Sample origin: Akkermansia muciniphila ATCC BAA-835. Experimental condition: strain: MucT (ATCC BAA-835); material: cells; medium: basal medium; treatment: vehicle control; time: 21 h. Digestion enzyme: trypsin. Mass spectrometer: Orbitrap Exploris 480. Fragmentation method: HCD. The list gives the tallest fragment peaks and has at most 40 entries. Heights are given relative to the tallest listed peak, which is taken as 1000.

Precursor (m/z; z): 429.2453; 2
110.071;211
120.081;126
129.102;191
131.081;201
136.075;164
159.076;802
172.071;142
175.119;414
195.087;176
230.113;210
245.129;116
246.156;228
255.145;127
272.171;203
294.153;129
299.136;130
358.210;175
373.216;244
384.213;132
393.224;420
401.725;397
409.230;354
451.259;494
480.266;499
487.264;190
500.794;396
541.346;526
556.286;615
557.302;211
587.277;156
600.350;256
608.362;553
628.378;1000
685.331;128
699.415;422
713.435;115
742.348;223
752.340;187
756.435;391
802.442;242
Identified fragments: 175.119 [y1 +R], 272.171 [y2 +P], 541.346 [y5 +LGV], 628.378 [y6 +S], 699.415 [y7 +A], 756.435 [y8 +G], 159.076 [b2 +TG], 230.113 [b3 +A], 255.145 [y2-NH3], 299.136 [b4-H2O], 131.081 [a2]
Likeliest peptide: TGASLGVPR (confidence 99%)
Elemental formula: C36H64N12O12 | Calculated monoisotopic mass: 856.4767 Da | Precursor mass error: -0.7 ppm | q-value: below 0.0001 | Source protein: Replicative DNA helicase (Amuc_0427, B2UNF3) | Measured neutral mass: 856.476 Da
Apparently also in the isolation window: NKPFLLVVGHKAPHR, 4+, precursor 429.01. Ions: 409.230 [y3], 480.266 [y4], 487.264 [b4], 600.350 [b5], 608.362 [y5], 713.435 [b6], 802.442 [y7]